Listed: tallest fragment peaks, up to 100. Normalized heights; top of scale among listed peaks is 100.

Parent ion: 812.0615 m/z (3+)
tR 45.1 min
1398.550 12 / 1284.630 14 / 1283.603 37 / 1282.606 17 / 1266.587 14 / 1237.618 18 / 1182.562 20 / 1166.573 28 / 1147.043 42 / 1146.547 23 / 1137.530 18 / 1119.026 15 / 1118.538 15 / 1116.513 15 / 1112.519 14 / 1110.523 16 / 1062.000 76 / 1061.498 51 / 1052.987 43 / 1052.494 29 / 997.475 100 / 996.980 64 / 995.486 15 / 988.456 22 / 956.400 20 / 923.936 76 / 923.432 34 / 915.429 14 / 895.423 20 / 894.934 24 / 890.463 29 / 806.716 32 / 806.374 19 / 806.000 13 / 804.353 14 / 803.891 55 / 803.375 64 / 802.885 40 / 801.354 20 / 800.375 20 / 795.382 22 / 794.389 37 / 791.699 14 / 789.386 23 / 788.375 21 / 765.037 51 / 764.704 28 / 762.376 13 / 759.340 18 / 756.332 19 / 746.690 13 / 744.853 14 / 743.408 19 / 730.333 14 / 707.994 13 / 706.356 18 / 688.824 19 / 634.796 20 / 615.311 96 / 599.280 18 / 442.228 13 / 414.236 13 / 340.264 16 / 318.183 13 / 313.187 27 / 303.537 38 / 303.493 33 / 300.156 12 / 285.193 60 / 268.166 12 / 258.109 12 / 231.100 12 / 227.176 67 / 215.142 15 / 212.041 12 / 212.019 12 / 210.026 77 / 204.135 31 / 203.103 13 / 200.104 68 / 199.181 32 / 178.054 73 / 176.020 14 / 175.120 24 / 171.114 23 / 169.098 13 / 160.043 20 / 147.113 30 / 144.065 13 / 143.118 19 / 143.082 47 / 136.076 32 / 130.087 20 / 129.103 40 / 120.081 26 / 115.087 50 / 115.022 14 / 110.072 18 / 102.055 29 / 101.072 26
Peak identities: 101.07 [immonium Q]; 102.06 [immonium E]; 110.07 [immonium H]; 115.09 [a2]; 120.08 [immonium F]; 129.10 [y1-H2O]; 130.09 [y1-NH3]; 136.08 [immonium Y]; 143.08 [b2]; 147.11 [y1]; 200.10 [b3]; 204.14 [y2]; 285.19 [a4]; 300.16 [GLE internal]; 313.19 [b4]; 414.24 [a5]; 442.23 [b5]; 599.28 [b11^2+]; 615.31 [y6]; 634.80 [b12^2+]; 743.41 [y7]; 764.70 [y20^3+]; 765.04 [y20^3+ 13C]; 788.38 [y21^3+]; 806.37 [p-NH3^3+]; 890.46 [y8]; 894.93 [y15^2+]; 923.43 [y16^2+]; 988.46 [y17-NH3^2+]; 996.98 [y17^2+]; 997.48 [y17^2+ 13C]; 1052.49 [y18-H2O^2+]; 1052.99 [y18-NH3^2+]; 1061.50 [y18^2+]; 1062.00 [y18^2+ 13C]; 1137.53 [y20-H2O^2+]; 1146.55 [y20^2+]; 1147.04 [y20^2+ 13C]; 1166.57 [y10]; 1237.62 [y11]
Candidates, best first:
* AAGLEFGYHNHAFEFKPAQDGK, 99%
Modified residues: none; Monoisotopic mass: 2433.1502 Da; Intensity explained: 50%; Backbone bonds with an ion: 14 of 21; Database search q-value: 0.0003; Stretches of unproven order: Y8-H11, F13-E14, P17-D20

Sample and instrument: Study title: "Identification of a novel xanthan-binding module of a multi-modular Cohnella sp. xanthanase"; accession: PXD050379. The specimen is from Cohnella sp. Sample details: strain: 56 VKM B-36720; genome: JAZDQE000000000; material: culture supernatant (secretome); extract: in-gel tryptic digest. Proteins were subjected to digestion with trypsin. Instrument: Q Exactive HF; fragmentation: HCD.